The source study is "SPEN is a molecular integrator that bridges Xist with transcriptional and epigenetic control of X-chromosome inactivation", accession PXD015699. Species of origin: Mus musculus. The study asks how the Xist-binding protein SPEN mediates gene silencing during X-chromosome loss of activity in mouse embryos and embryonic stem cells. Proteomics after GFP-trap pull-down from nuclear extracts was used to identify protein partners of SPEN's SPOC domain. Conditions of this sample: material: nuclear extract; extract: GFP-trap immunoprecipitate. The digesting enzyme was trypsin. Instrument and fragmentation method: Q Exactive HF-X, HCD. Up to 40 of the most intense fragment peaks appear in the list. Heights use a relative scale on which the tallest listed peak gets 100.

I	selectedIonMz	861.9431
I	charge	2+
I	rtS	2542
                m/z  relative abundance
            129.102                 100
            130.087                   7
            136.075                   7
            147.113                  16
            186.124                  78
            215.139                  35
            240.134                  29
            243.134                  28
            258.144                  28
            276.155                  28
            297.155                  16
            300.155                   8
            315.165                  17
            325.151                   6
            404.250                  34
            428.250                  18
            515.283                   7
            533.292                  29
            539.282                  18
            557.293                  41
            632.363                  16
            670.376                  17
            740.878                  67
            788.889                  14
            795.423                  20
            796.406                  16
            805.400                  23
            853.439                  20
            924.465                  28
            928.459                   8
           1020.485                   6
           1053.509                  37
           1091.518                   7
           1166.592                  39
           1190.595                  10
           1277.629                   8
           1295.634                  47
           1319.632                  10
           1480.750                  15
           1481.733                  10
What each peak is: 147.113: y1 +K | 276.155: y2 +E | 404.250: y3 +K | 533.292: y4 +E | 632.363: y5 +V | 795.423: y6 +Y | 924.465: y7 +E | 1053.509: y8 +E | 1166.592: y9 +L | 1295.634: y10 +E | 1480.750: y12 +GK | 740.878: y12++ | 805.400: y13++ +E | 243.134: b2 +LE | 300.155: b3 +G | 428.250: b4 +K | 557.293: b5 +E | 670.376: b6 +L | 928.459: b8 +EE | 1091.518: b9 +Y | 1190.595: b10 +V | 1319.632: b11 +E | 788.889: b13++ +KE | 129.102: y1-H2O | 130.087: y1-NH3 | 258.144: y2-H2O | 515.283: y4-H2O | 1277.629: y10-H2O | 539.282: b5-H2O | 215.139: a2 | 186.124: int GK | 297.155: int EGK-H2O | 315.165: int EGK | 136.075: imm(Y)
Leading candidate: LEGKELEEYVEKEK
Chance of being right: 99%
Intensity explained: 91% | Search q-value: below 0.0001 | Protein's organism: Mus musculus | Measured neutral mass: 1721.872 Da